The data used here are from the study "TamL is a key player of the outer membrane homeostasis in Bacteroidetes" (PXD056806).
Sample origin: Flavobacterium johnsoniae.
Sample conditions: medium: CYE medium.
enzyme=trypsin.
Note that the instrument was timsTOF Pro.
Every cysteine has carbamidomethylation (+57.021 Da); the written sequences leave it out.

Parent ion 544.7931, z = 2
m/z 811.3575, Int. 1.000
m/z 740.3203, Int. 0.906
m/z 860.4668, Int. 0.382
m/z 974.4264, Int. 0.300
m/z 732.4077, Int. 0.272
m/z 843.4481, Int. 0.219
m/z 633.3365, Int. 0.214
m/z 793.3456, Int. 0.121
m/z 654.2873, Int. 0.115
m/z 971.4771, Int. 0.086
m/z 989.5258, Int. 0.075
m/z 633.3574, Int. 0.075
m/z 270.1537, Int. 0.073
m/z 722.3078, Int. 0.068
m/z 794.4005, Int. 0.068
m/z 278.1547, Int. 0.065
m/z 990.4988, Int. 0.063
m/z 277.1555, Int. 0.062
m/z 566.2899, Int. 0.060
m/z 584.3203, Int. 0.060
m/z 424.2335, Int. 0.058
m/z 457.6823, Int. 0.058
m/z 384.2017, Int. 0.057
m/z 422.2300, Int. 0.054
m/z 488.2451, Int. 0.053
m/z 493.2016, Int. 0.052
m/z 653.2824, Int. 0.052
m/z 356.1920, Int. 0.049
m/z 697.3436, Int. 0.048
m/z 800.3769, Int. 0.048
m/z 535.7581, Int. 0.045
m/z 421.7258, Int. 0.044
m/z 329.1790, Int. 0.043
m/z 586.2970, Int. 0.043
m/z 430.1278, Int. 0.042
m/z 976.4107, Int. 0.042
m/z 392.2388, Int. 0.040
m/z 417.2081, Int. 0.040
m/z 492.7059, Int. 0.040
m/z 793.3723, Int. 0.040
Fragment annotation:
y2	278.1547
y5	633.3365
y6	732.4077
y7	860.4668
y8	989.5258
y7-NH3	843.4481
y7-NH3(2+)	422.2300
b7-NH3	794.4005
a3	329.1790
int NQL	356.1920
Proposed sequence: VEQVNQLMK
ID confidence: 99%
Mods: none
Monoisotopic mass: 1087.5696 Da
Precursor error: +1.9 ppm
Protein match: Signal recognition particle protein (ffh, A0A1M5KVF0)
Residues: 406-414
Precursor neutral mass: 1087.572 Da
Order taken from the database: N5-L7, M8-K9